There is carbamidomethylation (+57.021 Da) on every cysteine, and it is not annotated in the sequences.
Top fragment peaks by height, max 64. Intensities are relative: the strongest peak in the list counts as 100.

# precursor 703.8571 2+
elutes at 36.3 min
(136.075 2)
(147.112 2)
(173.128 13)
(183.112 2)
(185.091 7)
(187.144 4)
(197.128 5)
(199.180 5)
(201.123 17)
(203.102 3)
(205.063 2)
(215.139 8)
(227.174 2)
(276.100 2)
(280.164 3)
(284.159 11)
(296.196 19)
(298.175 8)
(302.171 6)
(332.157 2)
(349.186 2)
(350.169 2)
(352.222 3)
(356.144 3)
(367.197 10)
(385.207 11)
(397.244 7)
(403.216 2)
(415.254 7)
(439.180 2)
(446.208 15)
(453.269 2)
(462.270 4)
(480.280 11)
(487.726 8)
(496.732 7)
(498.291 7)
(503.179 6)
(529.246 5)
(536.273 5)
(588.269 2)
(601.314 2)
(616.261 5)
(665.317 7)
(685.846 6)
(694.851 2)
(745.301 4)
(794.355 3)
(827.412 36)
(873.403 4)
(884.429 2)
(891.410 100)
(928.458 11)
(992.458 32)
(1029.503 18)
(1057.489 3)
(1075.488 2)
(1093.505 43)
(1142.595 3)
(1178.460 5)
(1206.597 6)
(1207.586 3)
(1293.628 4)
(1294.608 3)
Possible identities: {"LSITTPEEM[Oxidation]IEK": 0.99}
Chemical formula: C60H103N13O23S
Error: -1.0 ppm
Backbone bonds with an ion: 9 of 11
Protein match: Coxsackievirus and adenovirus receptor (CXADR, P78310)
Organism: Homo sapiens
Order not shown by the fragments: M9-E11
Marked peaks:
(136.075 2) unknown
(147.112 2) y1
(173.128 13) a2
(183.112 2) b2-18
(185.091 7) int(TT-18)
(187.144 4) int(IT-28)
(197.128 5) int(IT-18)
(199.180 5) unknown
(201.123 17) b2
(203.102 3) int(TT)
(205.063 2) unknown
(215.139 8) int(IT)
(227.174 2) unknown
(276.100 2) unknown
(280.164 3) unknown
(284.159 11) int(SIT-18)
(296.196 19) b3-18
(298.175 8) unknown
(302.171 6) int(SIT)
(332.157 2) unknown
(349.186 2) unknown
(350.169 2) unknown
(352.222 3) unknown
(356.144 3) int(PEE)
(367.197 10) unknown
(385.207 11) unknown
(397.244 7) b4-18
(403.216 2) int(SITT)
(415.254 7) b4
(439.180 2) unknown
(446.208 15) y7^2
(453.269 2) unknown
(462.270 4) unknown
(480.280 11) unknown
(487.726 8) y8-18^2
(496.732 7) y8^2
(498.291 7) b5-18
(503.179 6) int(PEEM[Oxidation])
(529.246 5) unknown
(536.273 5) y4
(588.269 2) unknown
(601.314 2) y5-64
(616.261 5) int(PEEM[Oxidation]I)
(665.317 7) y5
(685.846 6) unknown
(694.851 2) prec-18^2
(745.301 4) int(PEEM[Oxidation]IE)
(794.355 3) y6
(827.412 36) y7-64
(873.403 4) y7-18
(884.429 2) unknown
(891.410 100) y7
(928.458 11) y8-64
(992.458 32) y8
(1029.503 18) y9-64
(1057.489 3) unknown
(1075.488 2) y9-18
(1093.505 43) y9
(1142.595 3) y10-64
(1178.460 5) unknown
(1206.597 6) y10
(1207.586 3) unknown
(1293.628 4) y11
(1294.608 3) unknown

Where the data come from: The sample was taken from Homo sapiens. The method of fragmentation was HCD.